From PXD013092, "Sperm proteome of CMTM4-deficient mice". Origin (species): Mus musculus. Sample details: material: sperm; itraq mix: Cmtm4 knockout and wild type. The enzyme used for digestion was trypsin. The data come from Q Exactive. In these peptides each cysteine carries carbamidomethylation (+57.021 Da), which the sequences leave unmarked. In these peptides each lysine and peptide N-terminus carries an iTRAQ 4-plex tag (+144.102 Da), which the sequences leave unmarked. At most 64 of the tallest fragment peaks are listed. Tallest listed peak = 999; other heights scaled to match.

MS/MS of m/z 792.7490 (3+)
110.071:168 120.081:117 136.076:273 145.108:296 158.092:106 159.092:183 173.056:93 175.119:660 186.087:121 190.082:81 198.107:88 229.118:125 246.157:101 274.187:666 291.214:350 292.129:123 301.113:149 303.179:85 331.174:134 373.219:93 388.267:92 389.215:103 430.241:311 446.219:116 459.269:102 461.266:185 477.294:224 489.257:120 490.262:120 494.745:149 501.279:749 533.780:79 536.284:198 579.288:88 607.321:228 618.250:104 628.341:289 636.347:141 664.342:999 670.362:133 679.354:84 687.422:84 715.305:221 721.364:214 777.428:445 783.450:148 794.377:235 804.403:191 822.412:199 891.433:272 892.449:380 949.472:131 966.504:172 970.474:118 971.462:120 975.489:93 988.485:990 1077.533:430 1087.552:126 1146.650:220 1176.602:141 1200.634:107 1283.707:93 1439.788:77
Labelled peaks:
| m/z | ion |
|---|---|
| 136.076 | Y immonium |
| 145.108 | whole tag |
| 158.092 | y(1)-NH3+ |
| 173.056 | int. DG |
| 175.119 | y(1)+ |
| 186.087 | int. GQ |
| 229.118 | int. EV |
| 274.187 | y(2)+ |
| 301.113 | int. DGQ |
| 303.179 | a(2)+ |
| 331.174 | b(2)+ |
| 389.215 | y(3)+ |
| 430.241 | b(3)+ |
| 446.219 | y(8)++ |
| 494.745 | y(9)++ |
| 501.279 | b(4)+ |
| 618.250 | int. PGYGQD |
| 636.347 | a(5)+ |
| 664.342 | b(5)+ |
| 777.428 | b(6)+ |
| 794.377 | y(7)+ |
| 891.433 | y(8)+ |
| 892.449 | b(7)+ |
| 949.472 | b(8)+ |
| 970.474 | y(9)-H2O+ |
| 971.462 | y(9)-NH3+ |
| 988.485 | y(9)+ |
| 1077.533 | b(9)+ |
| 1087.552 | y(10)+ |
| 1176.602 | b(10)+ |
| 1200.634 | y(11)+ |
Plausible peptides:
#1 GEVAYIDGQVLVPPGYGQDVR: 99%
PTMs: only the fixed ones
Formula: C104[13C]3H166N27[15N]O33
Backbone bonds with an ion: 16 of 20
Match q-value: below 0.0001
Protein match: Multifunctional protein CAD (Cad, B2RQC6)
Protein positions: 1790-1810
Taxon: Mus musculus
Residues whose order the peaks leave open: G1-E2, G15-Q18